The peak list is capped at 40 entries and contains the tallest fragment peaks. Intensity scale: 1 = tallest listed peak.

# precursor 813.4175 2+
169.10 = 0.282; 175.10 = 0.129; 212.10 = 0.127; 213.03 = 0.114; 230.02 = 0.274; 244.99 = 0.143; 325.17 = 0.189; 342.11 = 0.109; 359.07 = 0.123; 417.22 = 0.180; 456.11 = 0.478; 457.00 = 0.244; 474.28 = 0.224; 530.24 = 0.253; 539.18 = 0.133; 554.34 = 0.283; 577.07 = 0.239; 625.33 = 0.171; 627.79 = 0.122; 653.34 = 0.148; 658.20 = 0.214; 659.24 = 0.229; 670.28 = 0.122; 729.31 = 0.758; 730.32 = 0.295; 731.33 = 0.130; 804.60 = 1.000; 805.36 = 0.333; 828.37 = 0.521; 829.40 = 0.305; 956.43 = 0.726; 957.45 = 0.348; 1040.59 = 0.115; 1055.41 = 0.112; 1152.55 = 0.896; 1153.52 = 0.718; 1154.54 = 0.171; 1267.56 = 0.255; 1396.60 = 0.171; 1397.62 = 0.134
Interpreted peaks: 175.10 (y1 +R); 417.22 (y3 +NQ); 530.24 (y4 +L); 658.20 (y5 +Q); 729.31 (y6 +A); 828.37 (y7 +V); 956.43 (y8 +Q); 1055.41 (y9 +V); 1152.55 (y10 +P); 577.07 (y10(2+)); 1267.56 (y11 +D); 1396.60 (y12 +E); 230.02 (b2 +QT); 359.07 (b3 +E); 474.28 (b4 +D); 670.28 (b6 +PV); 625.33 (y11-18(2+)); 212.10 (b2-18); 342.11 (b3-17); 456.11 (b4-18); 653.34 (b6-17); 804.60 (precursor-18(2+)); 730.32 (y6 M+1); 829.40 (y7 M+1); 957.45 (y8 M+1); 1153.52 (y10 M+1); 1397.62 (y12 M+1)
Ranking:
1. QTEDPVQVAQLNQR | 0.99
PTMs: none; Chemical formula: C67H112N22O25; Calculated mass: 1624.8169 Da; Share of listed intensity explained: 78%; Protein's organism: Filifactor alocis; Precursor neutral mass: 1624.820 Da

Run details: Species sampled: Filifactor alocis. Recorded for this sample: material: cells; medium: fastidious anaerobe agar; time: 3 days; extract: tryptic digest (PreOmics iST). Proteins were digested with trypsin. Acquisition: HCD on Orbitrap Fusion. MS2 resolution: low (0.5 m/z tolerance).